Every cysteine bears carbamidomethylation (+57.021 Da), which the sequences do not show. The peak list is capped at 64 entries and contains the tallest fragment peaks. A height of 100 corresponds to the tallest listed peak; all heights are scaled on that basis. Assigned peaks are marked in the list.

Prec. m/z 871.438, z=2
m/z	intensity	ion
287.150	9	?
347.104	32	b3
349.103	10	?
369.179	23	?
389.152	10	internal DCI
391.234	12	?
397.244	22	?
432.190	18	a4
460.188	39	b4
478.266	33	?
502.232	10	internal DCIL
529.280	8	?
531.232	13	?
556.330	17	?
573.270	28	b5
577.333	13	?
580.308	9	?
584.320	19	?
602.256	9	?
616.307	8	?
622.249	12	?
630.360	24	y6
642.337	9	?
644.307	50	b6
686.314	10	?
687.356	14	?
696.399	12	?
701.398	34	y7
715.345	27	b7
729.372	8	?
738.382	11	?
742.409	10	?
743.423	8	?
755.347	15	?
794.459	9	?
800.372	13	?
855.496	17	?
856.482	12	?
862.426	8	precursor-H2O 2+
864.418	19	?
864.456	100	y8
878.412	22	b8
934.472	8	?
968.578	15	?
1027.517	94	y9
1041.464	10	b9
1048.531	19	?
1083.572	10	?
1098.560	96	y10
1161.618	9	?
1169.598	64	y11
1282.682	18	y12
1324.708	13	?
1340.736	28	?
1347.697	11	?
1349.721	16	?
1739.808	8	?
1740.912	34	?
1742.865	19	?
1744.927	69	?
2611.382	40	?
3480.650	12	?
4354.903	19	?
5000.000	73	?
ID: ADCILAAYYAAEAALR
Match confidence: 0.99
Calculated monoisotopic mass: 1740.8505 Da
Intensity explained: 47%
Bond coverage: 8 of 15
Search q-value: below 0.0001
Neutral mass: 1740.861 Da
Stretches of unproven order: A1-C3, A11-R16

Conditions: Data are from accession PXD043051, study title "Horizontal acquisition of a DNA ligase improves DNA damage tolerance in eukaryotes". Material from Adineta vaga was analysed. Recorded for this sample: material: whole animal soluble protein extract. The protein sample was treated with trypsin for digestion. What were the spectra measured on? timsTOF Pro.